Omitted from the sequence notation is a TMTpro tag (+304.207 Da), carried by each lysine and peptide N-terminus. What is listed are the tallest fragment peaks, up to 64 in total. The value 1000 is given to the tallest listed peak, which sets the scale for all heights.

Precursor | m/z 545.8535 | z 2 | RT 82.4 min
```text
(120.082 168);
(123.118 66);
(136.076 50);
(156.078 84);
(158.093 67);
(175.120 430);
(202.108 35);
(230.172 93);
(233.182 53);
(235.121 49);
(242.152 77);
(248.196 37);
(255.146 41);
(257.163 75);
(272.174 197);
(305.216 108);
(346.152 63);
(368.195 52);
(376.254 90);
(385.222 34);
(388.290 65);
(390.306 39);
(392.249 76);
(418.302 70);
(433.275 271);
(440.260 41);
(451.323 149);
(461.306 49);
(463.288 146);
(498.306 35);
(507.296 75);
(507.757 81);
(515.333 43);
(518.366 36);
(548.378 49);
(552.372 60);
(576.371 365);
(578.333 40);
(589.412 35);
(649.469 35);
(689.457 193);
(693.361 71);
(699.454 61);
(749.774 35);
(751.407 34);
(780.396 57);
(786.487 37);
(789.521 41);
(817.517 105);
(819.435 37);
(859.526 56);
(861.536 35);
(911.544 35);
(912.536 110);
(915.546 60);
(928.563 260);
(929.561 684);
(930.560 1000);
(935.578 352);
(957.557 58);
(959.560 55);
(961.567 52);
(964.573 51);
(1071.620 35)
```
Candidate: SAILQVR
Confidence in the match: high, 98%
Modified residues: only the fixed ones
Calculated mass: 1089.6831 Da
Intensity explained: 26%
Cleavages seen: 6 of 6
From protein: RNA-binding protein NOB1 (Nob1, Q8BW10)
Order not shown by the fragments: none
What each peak is: y1-NH3 = 158.09, y1 = 175.12, y2-NH3 = 257.16, whole tag = 305.22, y3-NH3 = 385.22, b1 = 392.25, b2 = 463.29, y4-NH3 = 498.31, y4 = 515.33, a3 = 548.38, b3 = 576.37, b4 = 689.46, y6 = 699.45, a5 = 789.52, b5 = 817.52

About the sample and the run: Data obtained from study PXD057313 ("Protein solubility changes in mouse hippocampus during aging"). This sample is of Mus musculus origin. Recorded for this sample: run type: fraction series; material: hippocampus; fraction: 1. Digestion: trypsin. Spectra from Orbitrap Exploris 480, fragmentation method HCD.